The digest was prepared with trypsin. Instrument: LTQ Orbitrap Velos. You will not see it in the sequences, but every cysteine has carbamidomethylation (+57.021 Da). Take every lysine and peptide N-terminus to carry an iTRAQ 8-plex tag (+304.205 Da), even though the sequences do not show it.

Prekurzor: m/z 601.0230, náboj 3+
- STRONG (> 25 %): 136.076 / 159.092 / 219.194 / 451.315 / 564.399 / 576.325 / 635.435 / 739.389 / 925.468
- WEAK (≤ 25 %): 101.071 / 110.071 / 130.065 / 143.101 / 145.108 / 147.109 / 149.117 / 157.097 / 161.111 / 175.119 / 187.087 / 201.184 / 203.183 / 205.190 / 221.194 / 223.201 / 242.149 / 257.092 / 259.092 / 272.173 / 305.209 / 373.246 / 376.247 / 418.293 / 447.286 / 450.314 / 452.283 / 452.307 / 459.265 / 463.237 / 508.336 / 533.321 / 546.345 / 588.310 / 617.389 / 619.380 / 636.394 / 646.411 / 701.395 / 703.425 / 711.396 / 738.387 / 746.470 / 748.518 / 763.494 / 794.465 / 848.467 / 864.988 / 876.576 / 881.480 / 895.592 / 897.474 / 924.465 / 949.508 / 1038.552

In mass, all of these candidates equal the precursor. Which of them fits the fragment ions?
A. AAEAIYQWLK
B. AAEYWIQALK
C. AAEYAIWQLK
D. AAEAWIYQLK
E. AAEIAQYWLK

(B)
Ion types: b and y; matched: 5 for A, 11 for B, 6 for C, 5 for D and 5 for E.

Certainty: 0.99
Interpreted peaks: 101.071 immonium Q | 136.076 immonium Y | 159.092 immonium W | 242.149 IQ internal | 305.209 whole tag | 376.247 b1 | 447.286 b2 | 451.315 y1 | 564.399 y2 | 576.325 b3 | 635.435 y3 | 711.396 a4 | 739.389 b4 | 746.470 y4-NH3 | 763.494 y4 | 876.576 y5 | 897.474 a5 | 925.468 b5 | 1038.552 b6